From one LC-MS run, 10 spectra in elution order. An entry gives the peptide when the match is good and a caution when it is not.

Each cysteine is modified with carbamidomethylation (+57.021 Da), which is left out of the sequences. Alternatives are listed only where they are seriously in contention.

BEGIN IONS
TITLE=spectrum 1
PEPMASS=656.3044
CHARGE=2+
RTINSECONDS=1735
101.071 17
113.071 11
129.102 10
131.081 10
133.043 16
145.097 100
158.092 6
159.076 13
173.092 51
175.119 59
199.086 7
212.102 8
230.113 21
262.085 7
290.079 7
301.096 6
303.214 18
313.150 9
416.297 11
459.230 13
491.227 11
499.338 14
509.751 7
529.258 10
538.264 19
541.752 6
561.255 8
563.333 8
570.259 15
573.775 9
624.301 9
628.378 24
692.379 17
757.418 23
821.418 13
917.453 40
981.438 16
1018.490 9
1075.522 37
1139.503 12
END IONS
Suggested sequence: TAGTCEEM[Oxidation]IKR
Certainty: 50%
Next best: TAGTCEEM[Oxidation]LKR (50%)
What each peak is under the best match:
131.081,int. GT-CO
133.043,Imm-C(cam)
145.097,a2
158.092,y1-NH3
159.076,int. GT
173.092,b2
175.119,y1
212.102,b3-H2O
230.113,b3
262.085,int. TC
290.079,int. CE
303.214,y2
313.150,b4-H2O
416.297,y3
459.230,y7-CH4SO²⁺
491.227,y7²⁺
499.338,y4-CH4SO
509.751,y8-CH4SO²⁺
538.264,y9-CH4SO²⁺
541.752,y8²⁺
561.255,y9-H2O²⁺
563.333,y4
570.259,y9²⁺
624.301,p-CH4SO²⁺
628.378,y5-CH4SO
692.379,y5
757.418,y6-CH4SO
821.418,y6
917.453,y7-CH4SO
1075.522,y9-CH4SO

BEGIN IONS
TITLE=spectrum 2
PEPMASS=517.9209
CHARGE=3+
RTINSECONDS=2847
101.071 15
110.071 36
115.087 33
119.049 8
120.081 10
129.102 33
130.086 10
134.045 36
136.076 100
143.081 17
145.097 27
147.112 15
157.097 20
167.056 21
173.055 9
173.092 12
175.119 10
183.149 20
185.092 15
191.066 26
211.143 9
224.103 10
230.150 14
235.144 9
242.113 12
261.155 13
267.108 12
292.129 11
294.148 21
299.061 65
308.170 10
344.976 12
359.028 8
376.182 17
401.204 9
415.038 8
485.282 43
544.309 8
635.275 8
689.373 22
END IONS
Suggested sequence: AAGIHETTYNSIM[Oxidation]K
Certainty: 45%
What each peak is:
110.071,Imm-H
115.087,a2
129.102,y1-H2O
130.086,y1-NH3
136.076,Imm-Y
143.081,b2
147.112,y1
230.150,y2-CH4SO
294.148,y2
308.170,int. GIH
544.309,y5-CH4SO

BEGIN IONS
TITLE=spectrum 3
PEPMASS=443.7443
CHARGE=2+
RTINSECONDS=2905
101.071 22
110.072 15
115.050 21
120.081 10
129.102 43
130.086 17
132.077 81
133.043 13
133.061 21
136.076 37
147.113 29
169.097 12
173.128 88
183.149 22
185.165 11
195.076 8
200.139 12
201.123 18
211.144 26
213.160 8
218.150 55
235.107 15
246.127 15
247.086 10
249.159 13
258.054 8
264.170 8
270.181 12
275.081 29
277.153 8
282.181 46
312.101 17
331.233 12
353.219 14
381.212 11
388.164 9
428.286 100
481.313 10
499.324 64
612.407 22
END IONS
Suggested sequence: NCLAPLAK
Certainty: 99%
Mass error: -0.2 ppm | Bonds covered: 6 of 7
What each peak is:
129.102,y1-H2O
130.086,y1-NH3
133.043,Imm-C(cam)
147.113,y1
200.139,y2-H2O
201.123,y2-NH3
218.150,y2
247.086,a2
258.054,b2-NH3
275.081,b2
282.181,int. LAP
331.233,y3
353.219,int. APLA
388.164,b3
428.286,y4
499.324,y5
612.407,y6

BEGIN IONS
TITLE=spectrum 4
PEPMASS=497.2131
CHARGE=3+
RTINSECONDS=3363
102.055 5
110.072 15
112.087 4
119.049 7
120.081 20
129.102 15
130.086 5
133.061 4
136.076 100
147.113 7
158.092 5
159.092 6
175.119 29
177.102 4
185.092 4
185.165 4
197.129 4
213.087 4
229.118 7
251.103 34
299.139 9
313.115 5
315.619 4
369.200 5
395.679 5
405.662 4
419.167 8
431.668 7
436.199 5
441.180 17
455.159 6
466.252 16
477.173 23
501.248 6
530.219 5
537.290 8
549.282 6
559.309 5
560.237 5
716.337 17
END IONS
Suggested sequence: YYCTVIDAPGHR, carrying a calcium ion in place of two protons (+37.947 Da) at an undetermined site
Certainty: 40%
What each peak is:
110.072,Imm-H
112.087,Imm-R-NH3
136.076,Imm-Y
158.092,y1-NH3
175.119,y1
299.139,a2
369.200,y3
466.252,y4
537.290,y5

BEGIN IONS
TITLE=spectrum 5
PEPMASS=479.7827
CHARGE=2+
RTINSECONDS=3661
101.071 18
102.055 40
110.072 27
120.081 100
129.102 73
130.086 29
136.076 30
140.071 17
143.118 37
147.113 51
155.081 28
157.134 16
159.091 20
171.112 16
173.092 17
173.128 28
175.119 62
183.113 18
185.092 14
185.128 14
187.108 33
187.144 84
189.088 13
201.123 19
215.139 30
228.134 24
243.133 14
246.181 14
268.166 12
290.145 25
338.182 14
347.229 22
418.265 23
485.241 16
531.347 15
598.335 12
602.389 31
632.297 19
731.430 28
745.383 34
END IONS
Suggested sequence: GGLEAIATVK
Certainty: 99%
Mass error: +1.4 ppm | Bonds covered: 7 of 9
What each peak is:
102.055,Imm-E
129.102,y1-H2O
130.086,y1-NH3
147.113,y1
228.134,b3
246.181,y2
347.229,y3
418.265,y4
531.347,y5
602.389,y6
731.430,y7

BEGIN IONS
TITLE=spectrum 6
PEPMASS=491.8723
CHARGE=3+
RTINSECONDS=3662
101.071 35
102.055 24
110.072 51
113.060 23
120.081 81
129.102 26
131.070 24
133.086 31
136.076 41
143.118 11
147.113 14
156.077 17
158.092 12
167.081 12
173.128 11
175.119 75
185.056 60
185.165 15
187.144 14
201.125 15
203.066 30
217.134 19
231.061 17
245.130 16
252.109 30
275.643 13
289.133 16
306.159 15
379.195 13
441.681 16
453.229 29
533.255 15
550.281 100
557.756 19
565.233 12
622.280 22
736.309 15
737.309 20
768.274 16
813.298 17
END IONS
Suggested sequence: DDENVNSQPFMR, carrying a sodium ion in place of a proton (+21.982 Da) at an undetermined site
Certainty: 40%
What each peak is:
101.071,Imm-Q
120.081,Imm-F
158.092,y1-NH3
175.119,y1
203.066,a2
217.134,int. PF-CO
231.061,b2
245.130,int. PF
275.643,y4²⁺
289.133,y2-NH3
306.159,y2
453.229,y3
533.255,y4-NH3
550.281,y4
622.280,y10²⁺
737.309,p²⁺

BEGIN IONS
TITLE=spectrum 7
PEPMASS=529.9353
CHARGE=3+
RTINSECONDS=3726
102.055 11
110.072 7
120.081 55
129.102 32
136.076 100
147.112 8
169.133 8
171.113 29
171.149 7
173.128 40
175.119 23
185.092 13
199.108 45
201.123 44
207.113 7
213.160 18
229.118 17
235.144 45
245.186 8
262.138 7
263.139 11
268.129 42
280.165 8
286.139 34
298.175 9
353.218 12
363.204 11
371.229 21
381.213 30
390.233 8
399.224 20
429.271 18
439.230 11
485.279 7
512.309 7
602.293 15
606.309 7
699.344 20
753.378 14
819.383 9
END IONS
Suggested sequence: YVVESTGVFTDKDK
Certainty: 90%
Mass error: +0.8 ppm | Bonds covered: 6 of 13
What each peak is:
102.055,Imm-E
120.081,Imm-F
129.102,y1-H2O
136.076,Imm-Y
147.112,y1
235.144,a2
262.138,y2
263.139,b2
390.233,y3
606.309,y5
753.378,y6

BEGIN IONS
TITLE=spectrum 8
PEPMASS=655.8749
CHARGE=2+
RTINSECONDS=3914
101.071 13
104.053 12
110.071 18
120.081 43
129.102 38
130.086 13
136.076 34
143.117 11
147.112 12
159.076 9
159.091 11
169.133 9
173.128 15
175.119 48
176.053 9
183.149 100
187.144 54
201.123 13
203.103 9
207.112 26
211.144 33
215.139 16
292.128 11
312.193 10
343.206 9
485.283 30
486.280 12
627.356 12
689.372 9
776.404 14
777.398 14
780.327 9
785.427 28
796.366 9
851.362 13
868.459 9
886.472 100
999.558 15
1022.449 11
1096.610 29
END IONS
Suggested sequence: TIPITGTGINPAR
Certainty: 99%
Mass error: -0.1 ppm | Bonds covered: 7 of 12
What each peak is:
175.119,y1
187.144,a2
215.139,b2
312.193,b3
343.206,y3
627.356,y6
785.427,y8
868.459,y9-H2O
886.472,y9
999.558,y10
1096.610,y11

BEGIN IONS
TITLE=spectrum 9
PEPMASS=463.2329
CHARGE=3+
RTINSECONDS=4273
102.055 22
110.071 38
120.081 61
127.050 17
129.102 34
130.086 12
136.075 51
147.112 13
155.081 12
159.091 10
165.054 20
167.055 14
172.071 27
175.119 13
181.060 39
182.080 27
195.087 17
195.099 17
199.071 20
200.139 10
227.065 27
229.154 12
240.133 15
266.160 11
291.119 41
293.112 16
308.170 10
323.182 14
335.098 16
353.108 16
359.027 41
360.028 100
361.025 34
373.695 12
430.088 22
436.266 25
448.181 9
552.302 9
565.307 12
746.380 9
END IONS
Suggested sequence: EDGNILGHKLEY
Certainty: 70%
What each peak is:
102.055,a1
110.071,Imm-H
136.075,Imm-Y
182.080,y1
227.065,b2-H2O
293.112,y2-H2O
308.170,int. LGH
323.182,int. GHK
373.695,y6²⁺
436.266,int. LGHK
552.302,y4
746.380,y6

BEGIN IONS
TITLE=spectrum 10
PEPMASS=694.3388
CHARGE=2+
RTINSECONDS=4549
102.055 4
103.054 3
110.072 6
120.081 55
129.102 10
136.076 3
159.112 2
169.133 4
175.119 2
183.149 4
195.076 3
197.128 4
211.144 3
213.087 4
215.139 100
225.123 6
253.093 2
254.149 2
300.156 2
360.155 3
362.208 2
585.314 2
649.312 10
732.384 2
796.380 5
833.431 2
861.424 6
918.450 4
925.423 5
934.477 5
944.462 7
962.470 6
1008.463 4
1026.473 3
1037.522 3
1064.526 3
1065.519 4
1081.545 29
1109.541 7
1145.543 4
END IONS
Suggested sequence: RM[Oxidation]PTFFETFPV
Certainty: 98%
Mass error: -0.8 ppm | Bonds covered: 5 of 10
What each peak is:
102.055,Imm-E
120.081,Imm-F
197.128,y2-H2O
215.139,y2
362.208,y3
585.314,b5-CH4SO
649.312,b5
732.384,b6-CH4SO
796.380,b6
861.424,b7-CH4SO
925.423,b7
962.470,b8-CH4SO
1008.463,b8-H2O
1026.473,b8
1109.541,b9-CH4SO

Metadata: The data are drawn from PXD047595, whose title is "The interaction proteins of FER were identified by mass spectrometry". Species of origin: Arabidopsis thaliana. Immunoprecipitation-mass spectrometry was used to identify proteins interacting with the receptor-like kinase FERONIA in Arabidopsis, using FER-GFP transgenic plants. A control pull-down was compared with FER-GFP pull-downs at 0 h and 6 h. Conditions of this sample: genotype: FER-GFP transgenic; treatment: FER-GFP pull-down. Protease: trypsin. Instrument: Q Exactive Plus (fragmentation by HCD).